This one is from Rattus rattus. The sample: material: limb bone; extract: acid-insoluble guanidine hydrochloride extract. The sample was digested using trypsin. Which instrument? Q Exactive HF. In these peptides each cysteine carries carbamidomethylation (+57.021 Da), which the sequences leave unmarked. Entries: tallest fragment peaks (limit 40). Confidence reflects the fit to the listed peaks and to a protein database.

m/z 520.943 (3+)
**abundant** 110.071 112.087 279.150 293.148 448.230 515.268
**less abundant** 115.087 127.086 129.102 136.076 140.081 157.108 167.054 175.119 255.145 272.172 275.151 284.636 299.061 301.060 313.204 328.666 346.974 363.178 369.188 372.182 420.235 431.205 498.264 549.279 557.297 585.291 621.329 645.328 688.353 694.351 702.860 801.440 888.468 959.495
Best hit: RYGAHASLRYNPR - 99%
Modified residues: none
Molecular formula: C68H105N25O18
Share of listed intensity explained: 78%
Bond coverage: 9 of 12
Protein match: Olfactomedin-like protein 3 (Olfml3, B0BNI5)
Position in protein: 368-380
Assignments: 110.071 = imm(H), 448.230 = b4, 293.148 = b5++, 515.268 = precursor-NH3+++, 112.087 = imm(R-NH3), 702.860 = y12++, 888.468 = y7-NH3, 175.119 = y1, 255.145 = y2-NH3, 549.279 = y4, 645.328 = b11++, 420.235 = a4, 284.636 = b5-NH3++, 136.076 = imm(Y), 272.172 = y2, 372.182 = b7++, 328.666 = b6++, 363.178 = b7-H2O++, 157.108 = y1-H2O, 498.264 = b9-NH3++, 688.353 = y5-NH3, 585.291 = b5, 801.440 = y6-NH3, 621.329 = y11++, 557.297 = y9++, 431.205 = b4-NH3, 694.351 = y12-NH3++, 369.188 = y3-NH3